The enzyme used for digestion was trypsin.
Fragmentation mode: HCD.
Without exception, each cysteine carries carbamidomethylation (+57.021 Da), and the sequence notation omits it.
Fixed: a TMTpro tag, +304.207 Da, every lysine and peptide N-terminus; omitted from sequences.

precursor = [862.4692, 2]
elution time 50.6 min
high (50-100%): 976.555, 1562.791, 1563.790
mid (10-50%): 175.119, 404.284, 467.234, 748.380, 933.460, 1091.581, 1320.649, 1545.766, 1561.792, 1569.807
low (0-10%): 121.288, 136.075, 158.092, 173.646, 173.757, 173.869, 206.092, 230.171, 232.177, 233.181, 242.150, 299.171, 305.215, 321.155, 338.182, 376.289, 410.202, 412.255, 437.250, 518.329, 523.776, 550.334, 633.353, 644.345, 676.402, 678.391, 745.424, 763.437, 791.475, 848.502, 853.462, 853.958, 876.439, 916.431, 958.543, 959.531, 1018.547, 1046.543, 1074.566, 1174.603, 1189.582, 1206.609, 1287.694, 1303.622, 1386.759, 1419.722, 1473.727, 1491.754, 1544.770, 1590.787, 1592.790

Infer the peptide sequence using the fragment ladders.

Precursor at m/z 862.4692 and 2+, hence neutral mass 1722.924 Da.

y series, read from the C-terminus, beginning at water plus a proton (19.018):
y1 175.119: +156.101 = R
y2 338.182: +163.063 = Y
y3 437.250: +99.068 = V
y4 550.334: +113.084 = L/I
y5 678.391: +128.057 = Q
y6 791.475: +113.084 = L/I
y7 848.502: +57.027 = G
y8 976.555: +128.053 = Q
y9 1091.581: +115.026 = D
y10 1206.609: +115.028 = D
y11 1320.649: +114.040 = N
The last y ion falls 403.28 short of MH+, which corresponds to V with the terminal +304.21

In the b series, reading runs from the N-terminus and begins at a proton (1.007):
b1 404.284: +403.277 = V with the terminal +304.21
b2 518.329: +114.045 = N
b3 633.353: +115.024 = D
b4 748.380: +115.027 = D
b5 876.439: +128.059 = Q
b6 933.460: +57.021 = G
b7 1046.543: +113.083 = L/I
b8 1174.603: +128.060 = Q
b9 1287.694: +113.091 = L/I
b10 1386.759: +99.065 = V
From the final b ion to the full peptide (MH+, water subtracted): 319.16 = a gap that could be R + Y

Matched peptide: VNDDQGLQLVYR. Calculated mass: 1722.923 Da. The mass differences alone cannot distinguish L from I.

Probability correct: 0.99
Ion assignments:
976.56 y8
1091.58 y9
175.12 y1
933.46 b6
1320.65 y11
748.38 b4
404.28 b1
1046.54 b7
376.29 a1
959.53 y8-NH3
633.35 b3
305.22 intact tag
1174.60 b8
848.50 y7
321.16 y2-NH3
876.44 b5
1206.61 y10
853.96 parent-NH3 2+
550.33 y4
338.18 y2
1303.62 y11-NH3
437.25 y3
678.39 y5
299.17 internal QGL
136.08 immonium Y
158.09 y1-NH3
242.15 internal LQ
518.33 b2
1287.69 b9
1018.55 a7
791.48 y6
916.43 b6-NH3
1189.58 y10-NH3
1074.57 y9-NH3
412.26 internal GLQL
1386.76 b10
853.46 parent-H2O 2+